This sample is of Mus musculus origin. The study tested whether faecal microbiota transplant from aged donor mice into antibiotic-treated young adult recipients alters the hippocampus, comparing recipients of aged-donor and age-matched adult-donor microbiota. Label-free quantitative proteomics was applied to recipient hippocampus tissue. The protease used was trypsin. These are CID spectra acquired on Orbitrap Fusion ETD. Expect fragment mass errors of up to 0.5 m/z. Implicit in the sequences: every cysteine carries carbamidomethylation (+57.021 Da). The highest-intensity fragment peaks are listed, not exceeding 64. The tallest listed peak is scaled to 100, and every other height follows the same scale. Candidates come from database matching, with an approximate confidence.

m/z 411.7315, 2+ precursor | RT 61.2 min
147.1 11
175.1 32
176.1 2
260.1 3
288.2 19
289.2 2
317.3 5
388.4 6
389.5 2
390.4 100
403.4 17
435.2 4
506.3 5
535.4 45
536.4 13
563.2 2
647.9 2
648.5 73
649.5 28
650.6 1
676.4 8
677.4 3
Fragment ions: [(147.1, "a1 or y1"), (175.1, "b1"), (288.2, "b2"), (317.3, "y3"), (388.4, "y4"), (389.5, "y4 iso1"), (435.2, "b3"), (506.3, "b4"), (535.4, "y5"), (536.4, "y5 iso1"), (563.2, "b5"), (648.5, "y6"), (649.5, "y6 iso1"), (676.4, "b6"), (677.4, "b6 iso1")]
Best candidate: [Carbamyl]-MIFAGIK 90%
Modifications: carbamylation on the N-terminus | Elemental formula: C38H63N9O9S | Calculated monoisotopic mass: 821.4469 Da | Share of listed intensity explained: 67% | Bond coverage: 6 of 6 | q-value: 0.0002 | Neutral mass: 821.448 Da | Residues whose order the peaks leave open: none